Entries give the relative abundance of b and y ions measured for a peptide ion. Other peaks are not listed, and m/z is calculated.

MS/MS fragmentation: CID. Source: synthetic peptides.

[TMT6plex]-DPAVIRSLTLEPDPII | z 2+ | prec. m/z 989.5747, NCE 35
- 818.9590 : 999 "b13^2+"
- 712.9192 : 150 "b11^2+"
- 924.0274 : 130 "b15^2+"
- 345.1971 : 90 "b1"
- 1633.9524 : 80 "y15"
- 867.4854 : 70 "b14^2+"
- 1424.8311 : 70 "b11"
- 968.5726 : 40 "b7"
- 1295.7885 : 40 "b10"
- 513.2870 : 30 "b3"
- 554.3184 : 30 "y5"
- 627.3586 : 30 "y11^2+"
- 648.3979 : 30 "b10^2+"
- 761.4456 : 30 "b12^2+"
- 1636.9108 : 30 "b13"
- 342.2387 : 20 "y3"
- 612.3555 : 20 "b4"
- 796.4451 : 20 "y7"
- 881.5406 : 20 "b6"
- 1081.6567 : 20 "b8"
- 683.3610 : 10 "y6"
- 725.4395 : 10 "b5"
- 897.4928 : 10 "y8"
- 1182.7043 : 10 "b9"
- 1253.7100 : 10 "y11"
- 1366.7941 : 10 "y12"

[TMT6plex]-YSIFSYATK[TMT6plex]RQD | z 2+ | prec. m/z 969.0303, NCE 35
- 902.5115 : 999 "b11^2+"
- 838.4822 : 646 "b10^2+"
- 947.5472 : 646 "y6"
- 740.4180 : 353 "b4"
- 1344.7109 : 353 "y9"
- 593.3496 : 294 "b3"
- 1197.6425 : 294 "y8"
- 480.2656 : 235 "b2"
- 827.4501 : 235 "b5"
- 393.2336 : 176 "b1"
- 775.4623 : 176 "y4"
- 876.5101 : 176 "y5"
- 1544.8270 : 176 "y11"
- 672.8591 : 118 "y9^2+"
- 760.4317 : 118 "b9^2+"
- 772.9172 : 118 "y11^2+"
- 990.5134 : 118 "b6"
- 1061.5505 : 118 "b7"
- 1110.6105 : 118 "y7"
- 1457.7950 : 118 "y10"
- 1162.5981 : 59 "b8"

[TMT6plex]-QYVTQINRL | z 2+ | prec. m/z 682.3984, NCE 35
- 616.8511 : 999 "b8^2+"
- 1006.5680 : 749 "y8"
- 620.3605 : 549 "b3"
- 849.4668 : 500 "b5"
- 358.2288 : 400 "b1"
- 521.2921 : 400 "b2"
- 744.4363 : 400 "y6"
- 962.5508 : 350 "b6"
- 843.5047 : 300 "y7"
- 721.4082 : 200 "b4"
- 1076.5938 : 150 "b7"
- 515.3300 : 100 "y4"
- 643.3886 : 100 "y5"
- 402.2459 : 50 "y3"

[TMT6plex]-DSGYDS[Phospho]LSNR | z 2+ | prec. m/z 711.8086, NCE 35
- 767.3409 : 999 "b5"
- 489.2506 : 709 "b3"
- 656.2763 : 549 "y5"
- 376.1939 : 410 "y3"
- 345.1971 : 400 "b1"
- 652.3140 : 290 "b4"
- 1078.4200 : 220 "y9"
- 1248.4983 : 120 "b9"
- 432.2292 : 110 "b2"
- 539.7137 : 110 "y9^2+"
- 289.1619 : 70 "y2"
- 467.6870 : 60 "y7^2+"
- 1047.4233 : 60 "b7"
- 771.3033 : 50 "y6"
- 934.3393 : 40 "b6"
- 991.3881 : 40 "y8"
- 496.1977 : 30 "y8^2+"
- 1134.4553 : 20 "b8"
- 386.1553 : 10 "y6^2+"

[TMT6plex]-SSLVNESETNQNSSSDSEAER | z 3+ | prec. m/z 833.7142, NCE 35
- 880.3643 : 999 "y8"
- 616.3867 : 925 "b4"
- 967.3963 : 851 "y9"
- 1081.4392 : 777 "y10"
- 793.3323 : 740 "y7"
- 946.5043 : 666 "b7"
- 1075.5469 : 629 "b8"
- 859.4723 : 592 "b6"
- 375.1987 : 555 "y3"
- 591.2733 : 555 "y5"
- 730.4297 : 518 "b5"
- 712.7979 : 481 "y13^2+"
- 706.3002 : 407 "y6"
- 1176.5946 : 407 "b9"
- 662.2740 : 370 "y12^2+"
- 504.2412 : 333 "y4"
- 517.3184 : 333 "b3"
- 820.8351 : 296 "y15^2+"
- 605.2526 : 259 "y11^2+"
- 885.3564 : 259 "y16^2+"
- 1290.6375 : 259 "b10"
- 304.1616 : 222 "y2"
- 1209.4978 : 222 "y11"
- 777.3192 : 185 "y14^2+"
- 942.3779 : 148 "y17^2+"
- 1048.4541 : 148 "y19^2+"
- 1418.6960 : 148 "b11"
- 1323.5408 : 111 "y12"
- 1424.5884 : 111 "y13"
- 317.2022 : 74 "b1"
- 404.2343 : 74 "b2"
- 991.9121 : 74 "y18^2+"
- 1091.9702 : 74 "y20^2+"
- 1532.7390 : 74 "b12"
- 1619.7710 : 74 "b13"
- 353.6537 : 37 "y6^2+"

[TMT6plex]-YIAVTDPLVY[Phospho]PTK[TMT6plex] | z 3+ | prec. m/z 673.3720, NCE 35
- 239.1653 : 999 "y2^2+"
- 574.3762 : 709 "y3"
- 458.7408 : 529 "y5^2+"
- 817.4058 : 519 "y4"
- 1102.6345 : 400 "b8"
- 563.8092 : 350 "y7^2+"
- 892.4977 : 340 "b6"
- 376.2757 : 290 "y1"
- 577.3547 : 120 "b3"
- 287.6917 : 110 "y3^2+"
- 621.3226 : 110 "y8^2+"
- 916.4742 : 80 "y5"
- 409.2065 : 70 "y4^2+"
- 777.4708 : 60 "b5"
- 515.2828 : 50 "y6^2+"
- 477.3234 : 40 "y2"
- 1201.7030 : 40 "b9"
- 393.2336 : 30 "b1"
- 506.3176 : 30 "b2"
- 676.4232 : 30 "b4"
- 813.4413 : 30 "y12^2+"
- 989.5505 : 20 "b7"
- 1444.7327 : 20 "b10"
- 756.8992 : 10 "y11^2+"
- 1029.5583 : 10 "y6"
- 1126.6111 : 10 "y7"

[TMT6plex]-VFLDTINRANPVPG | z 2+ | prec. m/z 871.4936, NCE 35
- 785.4512 : 999 "b12^2+"
- 735.9169 : 210 "b11^2+"
- 704.4180 : 160 "b4"
- 687.3906 : 150 "b10^2+"
- 1038.5691 : 130 "y10"
- 833.9775 : 70 "b13^2+"
- 1413.7485 : 60 "y13"
- 805.4657 : 50 "b5"
- 329.2386 : 30 "b1"
- 476.3070 : 30 "b2"
- 824.4373 : 30 "y8"
- 1153.5961 : 30 "y11"
- 1266.6801 : 30 "y12"
- 1373.7739 : 30 "b10"
- 1569.8950 : 30 "b12"
- 589.3911 : 20 "b3"
- 630.3691 : 20 "b9^2+"
- 918.5498 : 20 "b6"
- 594.8505 : 10 "b8^2+"
- 710.3944 : 10 "y7"
- 937.5214 : 10 "y9"
- 1032.5928 : 10 "b7"
- 1259.7310 : 10 "b9"

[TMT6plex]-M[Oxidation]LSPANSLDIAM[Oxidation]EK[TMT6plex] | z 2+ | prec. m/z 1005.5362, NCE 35
- 836.4749 : 999 "y5"
- 1433.7507 : 777 "y11"
- 1174.5975 : 666 "b9"
- 376.2757 : 555 "y1"
- 577.3217 : 444 "b3"
- 723.3909 : 444 "y4"
- 1634.7968 : 444 "b13"
- 859.4545 : 333 "b6"
- 951.5018 : 333 "y6"
- 1633.8668 : 333 "y13"
- 377.2056 : 222 "b1"
- 490.2897 : 222 "b2"
- 652.3537 : 222 "y3"
- 817.4371 : 222 "y13^2+"
- 946.4865 : 222 "b7"
- 1059.5706 : 222 "b8"
- 1287.6816 : 222 "b10"
- 1520.7827 : 222 "y12"
- 505.3183 : 111 "y2"
- 745.4116 : 111 "b5"
- 1151.6179 : 111 "y8"
- 1265.6609 : 111 "y9"
- 1358.7188 : 111 "b11"

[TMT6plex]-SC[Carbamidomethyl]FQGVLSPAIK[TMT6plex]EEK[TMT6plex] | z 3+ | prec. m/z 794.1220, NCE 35
- 636.9000 : 999 "y7^2+"
- 680.4160 : 520 "y8^2+"
- 815.0030 : 324 "y11^2+"
- 908.4498 : 295 "b6"
- 376.2757 : 281 "y1"
- 1104.7029 : 267 "y5"
- 496.3130 : 253 "y4^2+"
- 752.3599 : 253 "b4"
- 786.4922 : 253 "y10^2+"
- 1021.5338 : 253 "b7"
- 505.3183 : 239 "y2"
- 634.3609 : 239 "y3"
- 809.3813 : 225 "b5"
- 1108.5658 : 211 "b8"
- 552.8551 : 197 "y5^2+"
- 991.6188 : 197 "y4"
- 1272.7927 : 197 "y7"
- 736.9581 : 169 "y9^2+"
- 952.5665 : 155 "y13^2+"
- 624.3013 : 113 "b3"
- 477.2329 : 98 "b2"
- 1359.8248 : 98 "y8"
- 874.0025 : 84 "b12^2+"
- 1003.0450 : 70 "b14^2+"
- 317.2022 : 56 "b1"
- 588.3737 : 56 "y6^2+"
- 1389.7397 : 56 "b11"
- 1472.9088 : 56 "y9"
- 938.5238 : 42 "b13^2+"
- 1276.6558 : 42 "b10"
- 1175.7400 : 28 "y6"
- 1205.6187 : 28 "b9"

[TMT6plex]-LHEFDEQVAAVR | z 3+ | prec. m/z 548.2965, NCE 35
- 564.7798 : 999 "b7^2+"
- 416.2616 : 679 "y4"
- 436.2292 : 619 "b5^2+"
- 515.3300 : 480 "y5"
- 500.7505 : 380 "b6^2+"
- 614.3140 : 300 "b8^2+"
- 643.3886 : 260 "y6"
- 480.3132 : 230 "b2"
- 378.7157 : 220 "b4^2+"
- 305.1815 : 190 "b3^2+"
- 887.4581 : 180 "y8"
- 345.2245 : 150 "y3"
- 609.3558 : 150 "b3"
- 772.4312 : 150 "y7"
- 649.8326 : 120 "b9^2+"
- 685.3511 : 90 "b10^2+"
- 650.8177 : 80 "y11^2+"
- 756.4242 : 70 "b4"
- 871.4511 : 70 "b5"
- 240.6602 : 60 "b2^2+"
- 1000.4937 : 60 "b6"
- 274.1874 : 50 "y2"
- 1034.5265 : 50 "y9"
- 175.1190 : 40 "y1"
- 343.2543 : 40 "b1"
- 517.7669 : 30 "y9^2+"
- 734.8853 : 20 "b11^2+"
- 258.1686 : 10 "y5^2+"
- 322.1979 : 10 "y6^2+"
- 386.7192 : 10 "y7^2+"
- 582.2882 : 10 "y10^2+"
- 1128.5522 : 10 "b7"

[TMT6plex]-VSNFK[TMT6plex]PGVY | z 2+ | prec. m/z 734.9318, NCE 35
- 517.8236 : 999 "b5^2+"
- 644.3949 : 959 "b8^2+"
- 594.8607 : 549 "b7^2+"
- 1140.6251 : 430 "y8"
- 1034.6399 : 360 "b5"
- 329.2386 : 180 "b1"
- 677.3820 : 160 "b4"
- 792.4817 : 160 "y5"
- 435.2238 : 140 "y4"
- 530.3136 : 130 "b3"
- 939.5501 : 100 "y6"
- 1053.5930 : 90 "y7"
- 416.2707 : 70 "b2"
- 566.3500 : 40 "b6^2+"
- 281.1496 : 20 "y2"
- 1131.6926 : 20 "b6"

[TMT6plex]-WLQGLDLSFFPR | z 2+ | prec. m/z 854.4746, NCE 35
- 766.4246 : 999 "y6"
- 942.5247 : 719 "b6"
- 827.4977 : 180 "b5"
- 1292.6997 : 140 "y11"
- 1051.5571 : 130 "y9"
- 416.2495 : 110 "b1"
- 657.3922 : 110 "b3"
- 529.3336 : 90 "b2"
- 1179.6157 : 80 "y10"
- 714.4136 : 70 "b4"
- 881.4516 : 60 "y7"
- 1436.7776 : 50 "b10"
- 653.3406 : 40 "y5"
- 1055.6086 : 40 "b7"
- 1289.7091 : 40 "b9"
- 994.5356 : 30 "y8"
- 1142.6407 : 30 "b8"
- 419.2401 : 20 "y3"
- 566.3085 : 20 "y4"
- 1533.8303 : 20 "b11"
- 272.1717 : 10 "y2"
- 590.3115 : 10 "y10^2+"